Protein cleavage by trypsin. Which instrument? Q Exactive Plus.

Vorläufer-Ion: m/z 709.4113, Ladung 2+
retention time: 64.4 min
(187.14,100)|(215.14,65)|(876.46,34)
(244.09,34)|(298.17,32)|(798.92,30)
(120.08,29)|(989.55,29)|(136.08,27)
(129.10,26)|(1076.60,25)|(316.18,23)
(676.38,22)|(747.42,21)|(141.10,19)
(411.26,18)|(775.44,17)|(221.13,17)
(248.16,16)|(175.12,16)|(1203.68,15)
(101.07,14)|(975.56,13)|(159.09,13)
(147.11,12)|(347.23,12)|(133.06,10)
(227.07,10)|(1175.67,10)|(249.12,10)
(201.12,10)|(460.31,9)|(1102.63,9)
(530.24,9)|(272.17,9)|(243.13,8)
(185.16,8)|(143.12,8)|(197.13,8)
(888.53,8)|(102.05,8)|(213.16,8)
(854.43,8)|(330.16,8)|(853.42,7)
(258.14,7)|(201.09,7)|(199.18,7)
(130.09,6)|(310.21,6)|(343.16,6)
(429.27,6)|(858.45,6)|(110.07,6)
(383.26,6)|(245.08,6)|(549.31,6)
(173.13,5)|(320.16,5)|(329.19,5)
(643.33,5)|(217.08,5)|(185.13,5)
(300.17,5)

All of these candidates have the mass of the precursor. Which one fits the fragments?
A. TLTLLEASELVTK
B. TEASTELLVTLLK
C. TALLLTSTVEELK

A = TLTLLEASELVTK. Tally of matched b and y ions: 13 for A, 1 for B and 1 for C.

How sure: near certain
Explained peaks: y1 +K = 147.11, y2 +T = 248.16, y3 +V = 347.23, y4 +L = 460.31, y6 +SE = 676.38, y7 +A = 747.42, y8 +E = 876.46, y9 +L = 989.55, y10 +L = 1102.63, y11 +T = 1203.68, b2 +TL = 215.14, b3 +T = 316.18, b4 +L = 429.27, y1-H2O = 129.10, y1-NH3 = 130.09, y8-H2O = 858.45, b2-H2O = 197.13, b3-H2O = 298.17, b4-H2O = 411.26, a2 = 187.14, int(VT-CO) = 173.13, int(LV-CO) = 185.16, int(EA) = 201.09, int(VT) = 201.12, int(LV) = 213.16, int(SE) = 217.08, int(LE) = 243.13, int(SEL) = 330.16, imm(E) = 102.05
Probable co-eluting peptide: DQVTSLVALYGPR, charge 2, m/z 709.89; its peaks: y1 = 175.12, b2 = 244.09, y2 = 272.17, b3 = 343.16, y7 = 775.44, y8 = 888.53, y9 = 975.56, y10 = 1076.60, y11 = 1175.67